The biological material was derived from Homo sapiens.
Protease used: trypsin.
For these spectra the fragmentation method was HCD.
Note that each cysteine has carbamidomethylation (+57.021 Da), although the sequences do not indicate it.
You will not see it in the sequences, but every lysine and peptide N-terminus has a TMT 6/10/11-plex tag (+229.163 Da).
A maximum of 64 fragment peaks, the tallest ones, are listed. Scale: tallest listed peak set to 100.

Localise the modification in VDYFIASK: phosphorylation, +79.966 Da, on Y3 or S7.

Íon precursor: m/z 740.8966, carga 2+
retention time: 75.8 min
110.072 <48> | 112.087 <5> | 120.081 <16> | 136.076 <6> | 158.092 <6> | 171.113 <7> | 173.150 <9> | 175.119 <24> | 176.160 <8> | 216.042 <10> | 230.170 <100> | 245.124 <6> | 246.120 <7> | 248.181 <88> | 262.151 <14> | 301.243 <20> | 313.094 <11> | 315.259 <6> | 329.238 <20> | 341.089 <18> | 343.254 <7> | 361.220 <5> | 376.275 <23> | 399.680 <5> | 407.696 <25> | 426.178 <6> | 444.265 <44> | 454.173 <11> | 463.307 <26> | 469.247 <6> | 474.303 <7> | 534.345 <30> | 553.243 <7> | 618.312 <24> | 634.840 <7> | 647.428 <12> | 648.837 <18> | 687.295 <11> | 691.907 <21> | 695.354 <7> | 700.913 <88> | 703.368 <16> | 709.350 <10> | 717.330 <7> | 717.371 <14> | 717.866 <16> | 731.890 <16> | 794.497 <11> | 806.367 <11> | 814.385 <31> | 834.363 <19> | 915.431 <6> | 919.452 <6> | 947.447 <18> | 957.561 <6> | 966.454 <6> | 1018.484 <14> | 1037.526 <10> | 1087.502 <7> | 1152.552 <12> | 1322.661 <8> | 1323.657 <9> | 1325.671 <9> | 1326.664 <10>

The assignment to Y3 agrees with y2 at 463.307, y3 at 534.345 and b4 at 834.363, while the assignment to S7 does not. Site: Y3. Peptide: VDY[+79.9663]FIASK.

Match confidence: confident
Peak annotations:
m/z 376.275: y1
m/z 463.307: y2
m/z 534.345: y3
m/z 647.428: y4
m/z 794.497: y5
m/z 1037.526: y6
m/z 1152.552: y7
m/z 329.238: b1
m/z 444.265: b2
m/z 687.295: b3
m/z 834.363: b4
m/z 947.447: b5
m/z 1018.484: b6
m/z 1087.502: b7-H2O
m/z 301.243: a1
m/z 806.367: a4
m/z 919.452: a5
m/z 691.907: prec-H3PO4++
m/z 731.890: prec-H2O++
m/z 120.081: imm(F)
m/z 136.076: imm(Y)
m/z 216.042: imm(Y(ph))
m/z 230.170: intact tag